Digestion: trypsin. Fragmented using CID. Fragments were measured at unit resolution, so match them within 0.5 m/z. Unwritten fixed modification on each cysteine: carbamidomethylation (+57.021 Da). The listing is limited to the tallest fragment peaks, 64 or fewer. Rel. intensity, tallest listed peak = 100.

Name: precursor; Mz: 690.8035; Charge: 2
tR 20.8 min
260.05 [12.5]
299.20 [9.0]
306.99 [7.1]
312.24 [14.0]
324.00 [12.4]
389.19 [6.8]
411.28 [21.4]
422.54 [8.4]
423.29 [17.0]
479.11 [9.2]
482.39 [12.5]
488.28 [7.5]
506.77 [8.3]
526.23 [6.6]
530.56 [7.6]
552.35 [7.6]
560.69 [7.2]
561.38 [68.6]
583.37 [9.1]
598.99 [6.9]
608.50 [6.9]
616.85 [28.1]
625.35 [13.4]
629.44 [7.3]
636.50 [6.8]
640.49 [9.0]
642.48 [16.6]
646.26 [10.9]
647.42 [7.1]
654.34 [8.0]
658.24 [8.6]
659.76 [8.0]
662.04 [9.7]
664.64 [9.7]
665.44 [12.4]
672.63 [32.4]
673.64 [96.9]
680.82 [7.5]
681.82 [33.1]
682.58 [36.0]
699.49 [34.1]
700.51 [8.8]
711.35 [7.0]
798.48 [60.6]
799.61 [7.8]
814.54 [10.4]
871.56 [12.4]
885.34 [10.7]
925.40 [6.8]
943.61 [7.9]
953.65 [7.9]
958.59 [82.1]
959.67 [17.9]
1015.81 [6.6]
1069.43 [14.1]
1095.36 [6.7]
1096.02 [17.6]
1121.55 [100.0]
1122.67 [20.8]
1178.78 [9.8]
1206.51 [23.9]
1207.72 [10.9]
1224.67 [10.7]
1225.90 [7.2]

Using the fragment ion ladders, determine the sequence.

The precursor appears at m/z 690.8035 with charge 2+; its neutral mass is 1379.592 Da.

y-ion ladder, read starting at the C-terminus, from H2O plus a proton (19.018):
y2 312.24: +293.22 = perhaps H + R (order unknown)
y3 411.28: +99.04 = V
y4 482.39: +71.11 = A
y5 642.48: +160.09 = C(+57.02)
y6 699.49: +57.01 = G
y7 798.48: +98.99 = V
y8 958.59: +160.11 = C(+57.02)
y9 1121.55: +162.96 = Y
The whole peptide (MH+) lies 259.05 above the last y ion, matching perhaps C(+57.02) + V, or K/Q + M (order unknown)

From a start of one proton (1.007), the b ions read from the N-terminal end:
b2 260.05: +259.04 = perhaps C(+57.02) + V, or K/Q + M (order unknown)
b3 423.29: +163.24 = Y
b4 583.37: +160.08 = C(+57.02)
b ion 1069.43: +486.06 = a stretch that the mass alone does not identify
b ion 1206.51: +137.08 = H
From the final b ion to the full peptide (MH+, water subtracted): 156.08 = R

What the steps support is <gap 259.04>YCVGCAVHR; they leave the rest open.

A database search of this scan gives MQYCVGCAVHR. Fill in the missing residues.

The gap of 259.04 is MQ, calculated 259.099.
Peptide mass: 1379.590 Da (calculated).

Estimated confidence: 99%
Explained peaks:
m/z 1121.55: y9
m/z 958.59: y8
m/z 561.38: y9^2+
m/z 798.48: y7
m/z 699.49: y6
m/z 681.82: p-H2O^2+
m/z 1206.51: b10
m/z 411.28: y3
m/z 1122.67: y9 13C
m/z 959.67: y8 13C
m/z 423.29: b3
m/z 642.48: y5
m/z 1069.43: b9
m/z 312.24: y2
m/z 625.35: y10^2+ or y5-NH3
m/z 482.39: y4
m/z 260.05: b2
m/z 665.44: b5-NH3
m/z 583.37: b4
m/z 700.51: y6 13C
m/z 654.34: a5
m/z 799.61: y7 13C
m/z 711.35: a6